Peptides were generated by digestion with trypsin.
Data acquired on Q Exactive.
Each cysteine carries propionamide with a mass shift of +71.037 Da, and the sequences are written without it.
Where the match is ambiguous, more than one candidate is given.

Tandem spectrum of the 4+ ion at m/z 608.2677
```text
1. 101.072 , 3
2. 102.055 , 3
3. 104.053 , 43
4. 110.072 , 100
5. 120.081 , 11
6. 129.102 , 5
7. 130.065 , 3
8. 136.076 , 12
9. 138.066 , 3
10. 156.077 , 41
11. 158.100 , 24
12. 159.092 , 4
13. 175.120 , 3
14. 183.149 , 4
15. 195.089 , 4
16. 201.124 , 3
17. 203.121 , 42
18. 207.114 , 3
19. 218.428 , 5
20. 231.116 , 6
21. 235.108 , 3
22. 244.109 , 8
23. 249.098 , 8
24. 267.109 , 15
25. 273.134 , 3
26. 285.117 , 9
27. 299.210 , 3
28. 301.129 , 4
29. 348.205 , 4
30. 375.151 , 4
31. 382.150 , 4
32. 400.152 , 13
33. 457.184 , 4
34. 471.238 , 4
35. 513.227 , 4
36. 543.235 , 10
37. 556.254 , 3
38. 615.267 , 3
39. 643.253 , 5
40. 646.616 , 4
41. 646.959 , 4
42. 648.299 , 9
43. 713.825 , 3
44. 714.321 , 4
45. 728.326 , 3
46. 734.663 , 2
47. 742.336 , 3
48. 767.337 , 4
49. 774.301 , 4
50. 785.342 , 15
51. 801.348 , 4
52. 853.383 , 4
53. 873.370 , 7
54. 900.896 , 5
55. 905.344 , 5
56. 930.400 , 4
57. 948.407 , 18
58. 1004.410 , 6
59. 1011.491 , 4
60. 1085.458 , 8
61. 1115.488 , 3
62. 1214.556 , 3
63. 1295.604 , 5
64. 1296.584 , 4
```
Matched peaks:
m/z 156.077: y1
m/z 285.117: y2
m/z 400.152: y3
m/z 513.227: y4
m/z 728.326: y6
m/z 785.342: y7
m/z 948.407: y8
m/z 1085.458: y9
m/z 543.235: y9^2
m/z 1295.604: y11
m/z 648.299: y11^2
m/z 713.825: y12^2
m/z 900.896: y15^2
m/z 646.616: y16^3
m/z 231.116: b2
m/z 873.370: b7
m/z 1004.410: b8
m/z 138.066: y1-H2O
m/z 267.109: y2-H2O
m/z 767.337: y7-H2O
m/z 930.400: y8-H2O
m/z 203.121: a2
m/z 195.089: internal HG
m/z 244.109: internal GW
m/z 273.134: internal HY-CO
m/z 301.129: internal HY
m/z 348.205: internal PLH
m/z 375.151: internal GWM
m/z 457.184: internal DFHG
m/z 471.238: internal LHYG
m/z 101.072: immonium Q
m/z 102.055: immonium E
m/z 104.053: immonium M
m/z 110.072: immonium H
m/z 120.081: immonium F
m/z 136.076: immonium Y
m/z 159.092: immonium W
m/z 714.321: y12^2+i
Leading candidate: MVDFHGWMMPLHYGSQIDEH
Reliability: 0.50
Not ruled out: MVDFHGWMMPLHYGSQLDEH, probability 0.50
Neutral mass: 2429.042 Da